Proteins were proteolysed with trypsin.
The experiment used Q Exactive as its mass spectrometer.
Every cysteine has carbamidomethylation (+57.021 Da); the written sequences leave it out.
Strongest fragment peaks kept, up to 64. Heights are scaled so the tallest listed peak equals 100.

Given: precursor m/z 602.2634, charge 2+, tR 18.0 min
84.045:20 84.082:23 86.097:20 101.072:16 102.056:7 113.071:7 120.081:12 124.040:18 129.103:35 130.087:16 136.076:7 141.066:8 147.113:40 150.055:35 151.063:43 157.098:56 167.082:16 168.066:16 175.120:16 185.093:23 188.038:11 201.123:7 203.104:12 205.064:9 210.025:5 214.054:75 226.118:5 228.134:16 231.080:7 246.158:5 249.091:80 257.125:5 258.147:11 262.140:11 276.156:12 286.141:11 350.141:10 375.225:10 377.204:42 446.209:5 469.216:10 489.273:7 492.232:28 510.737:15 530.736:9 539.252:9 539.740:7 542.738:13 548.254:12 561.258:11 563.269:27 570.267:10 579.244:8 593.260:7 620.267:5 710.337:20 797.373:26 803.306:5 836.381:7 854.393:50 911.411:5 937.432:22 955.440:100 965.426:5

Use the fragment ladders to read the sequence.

For the precursor at m/z 602.2634 in charge state 2+, the neutral mass is 1202.512 Da.

The y series goes from the C-terminus, and its starting value is water plus a proton (19.018):
y1 147.113: +128.095 = K
y2 276.156: +129.043 = E
y3 377.204: +101.048 = T
y4 492.232: +115.028 = D
y5 563.269: +71.037 = A
y6 710.337: +147.068 = F
y7 797.373: +87.036 = S
y8 854.393: +57.020 = G
y9 955.440: +101.047 = T
Delta mass, final y ion to intact peptide (MH+): 248.08 = a gap, perhaps M(+15.99) + T

b ions, from the N-terminus, starting at a proton (1.007):
b2 249.091: +248.084 = a gap, perhaps M(+15.99) + T
b3 350.141: +101.050 = T

So far the sequence reads <248.084>TGSFADTEK, with masses in place of the unread parts.

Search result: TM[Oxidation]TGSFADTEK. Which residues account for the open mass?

The gap of 248.084 is TM[Oxidation], calculated 248.083.
Total: 1202.513 Da calculated, 1202.512 Da from the precursor.

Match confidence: confident
Peak annotations:
955.440  y9
249.091  b2
854.393  y8
377.204  y3
147.113  y1
129.103  y1-H2O
492.232  y4
563.269  y5
797.373  y7
84.082  K-NH3 immonium
185.093  b2-CH4SO
937.432  y9-H2O
84.045  E-H2O immonium
710.337  y6
130.087  y1-NH3
542.738  y10-H2O++
120.081  F immonium
276.156  y2
258.147  y2-H2O
286.141  b3-CH4SO
469.216  y9-H2O++
350.141  b3
570.267  precursor-CH4SO++
102.056  E immonium
593.260  precursor-H2O++
836.381  y8-H2O
231.080  b2-H2O